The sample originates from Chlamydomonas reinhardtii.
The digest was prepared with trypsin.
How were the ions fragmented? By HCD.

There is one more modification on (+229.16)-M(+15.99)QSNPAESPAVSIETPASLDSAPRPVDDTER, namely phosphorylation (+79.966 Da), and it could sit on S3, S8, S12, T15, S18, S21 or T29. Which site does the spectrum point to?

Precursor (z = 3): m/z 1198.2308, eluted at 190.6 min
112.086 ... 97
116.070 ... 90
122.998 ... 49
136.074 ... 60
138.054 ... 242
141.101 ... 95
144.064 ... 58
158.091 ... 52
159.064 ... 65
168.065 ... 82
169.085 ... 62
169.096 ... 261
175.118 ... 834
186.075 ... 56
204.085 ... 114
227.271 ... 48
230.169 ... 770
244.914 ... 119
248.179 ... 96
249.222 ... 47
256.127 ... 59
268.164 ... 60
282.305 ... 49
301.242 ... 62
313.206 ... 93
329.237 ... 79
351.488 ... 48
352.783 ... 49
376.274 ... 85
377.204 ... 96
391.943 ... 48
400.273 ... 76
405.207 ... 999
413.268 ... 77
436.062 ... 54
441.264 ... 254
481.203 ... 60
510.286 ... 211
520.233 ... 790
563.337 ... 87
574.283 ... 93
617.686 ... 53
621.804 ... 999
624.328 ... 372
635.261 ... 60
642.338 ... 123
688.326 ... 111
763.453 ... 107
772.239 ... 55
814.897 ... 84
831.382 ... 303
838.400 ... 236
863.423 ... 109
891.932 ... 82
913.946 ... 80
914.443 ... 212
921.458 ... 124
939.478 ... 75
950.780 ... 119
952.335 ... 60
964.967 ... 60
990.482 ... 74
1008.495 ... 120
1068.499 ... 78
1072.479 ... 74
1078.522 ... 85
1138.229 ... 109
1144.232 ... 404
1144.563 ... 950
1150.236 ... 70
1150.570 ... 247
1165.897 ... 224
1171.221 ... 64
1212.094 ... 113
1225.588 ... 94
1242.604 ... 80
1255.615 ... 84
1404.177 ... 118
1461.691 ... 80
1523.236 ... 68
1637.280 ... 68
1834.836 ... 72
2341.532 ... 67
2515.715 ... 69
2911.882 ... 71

Looking at y24^2+ at 1255.615 and y27^2+ at 1404.177, the match is with S3, not with S8. The modification must be on S3, not on S12, to fit y20^2+ at 1078.522, y23^2+ at 1212.094 and y27^2+ at 1404.177. The fragment evidence, y20^2+ at 1078.522, y23^2+ at 1212.094 and y27^2+ at 1404.177, agrees with S3 but not with T15. The modification is on S3: (+229.16)-M(+15.99)QS(+79.97)NPAESPAVSIETPASLDSAPRPVDDTER.

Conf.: high
Fragment ions:
m/z 175.12: y1
m/z 405.21: y3
m/z 520.23: y4
m/z 635.26: y5
m/z 831.38: y7
m/z 1242.60: y11
m/z 621.80: y11^2+
m/z 814.90: y15^2+
m/z 863.42: y16^2+
m/z 913.95: y17^2+
m/z 1078.52: y20^2+
m/z 1212.09: y23^2+
m/z 1255.62: y24^2+
m/z 1404.18: y27^2+
m/z 377.20: b1
m/z 158.09: y1-17
m/z 441.26: b2-64
m/z 574.28: b3-98
m/z 688.33: b4-98
m/z 1072.48: b8-98
m/z 256.13: int(SPA)
m/z 268.16: int(PAV)
m/z 112.09: imm. R-17
m/z 230.17: whole tag